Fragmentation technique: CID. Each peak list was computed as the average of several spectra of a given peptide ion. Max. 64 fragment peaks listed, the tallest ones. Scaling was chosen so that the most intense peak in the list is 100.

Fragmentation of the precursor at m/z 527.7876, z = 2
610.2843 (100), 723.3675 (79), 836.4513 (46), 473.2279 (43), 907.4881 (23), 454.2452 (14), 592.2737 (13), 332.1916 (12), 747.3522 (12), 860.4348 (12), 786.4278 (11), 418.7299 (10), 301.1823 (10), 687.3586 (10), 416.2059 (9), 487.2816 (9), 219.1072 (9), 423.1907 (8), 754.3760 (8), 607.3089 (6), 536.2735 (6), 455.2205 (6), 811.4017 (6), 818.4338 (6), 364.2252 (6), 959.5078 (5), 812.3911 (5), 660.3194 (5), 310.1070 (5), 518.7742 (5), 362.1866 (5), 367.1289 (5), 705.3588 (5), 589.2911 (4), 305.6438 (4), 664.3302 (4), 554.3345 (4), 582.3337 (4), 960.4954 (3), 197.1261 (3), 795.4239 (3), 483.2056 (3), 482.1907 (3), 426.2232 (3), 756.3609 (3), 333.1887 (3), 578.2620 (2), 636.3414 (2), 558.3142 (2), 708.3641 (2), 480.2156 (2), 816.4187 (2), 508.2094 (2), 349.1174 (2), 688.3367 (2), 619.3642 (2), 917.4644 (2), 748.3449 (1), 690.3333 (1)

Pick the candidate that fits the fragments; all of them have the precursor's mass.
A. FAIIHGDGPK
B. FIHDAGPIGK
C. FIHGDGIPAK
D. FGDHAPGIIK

A. Totals of matched b and y ions: 16 for A, 3 for B, 2 for C and 2 for D.

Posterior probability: 0.99
Peak identities:
m/z 301.1823: y3
m/z 416.2059: y4
m/z 473.2279: y5
m/z 610.2843: y6
m/z 305.6438: y6++
m/z 723.3675: y7
m/z 362.1866: y7++
m/z 836.4513: y8
m/z 418.7299: y8++
m/z 907.4881: y9
m/z 454.2452: y9++
m/z 219.1072: b2
m/z 332.1916: b3
m/z 582.3337: b5
m/z 754.3760: b7
m/z 811.4017: b8
m/z 455.2205: y5-H2O
m/z 592.2737: y6-H2O
m/z 705.3588: y7-H2O
m/z 818.4338: y8-H2O
m/z 554.3345: a5
m/z 518.7742: parent-H2O++
m/z 310.1070: internal-HGD
m/z 364.2252: internal-IIH
m/z 367.1289: internal-HGDG
m/z 423.1907: internal-IHGD
m/z 333.1887: b3 iso1
m/z 812.3911: b8 iso1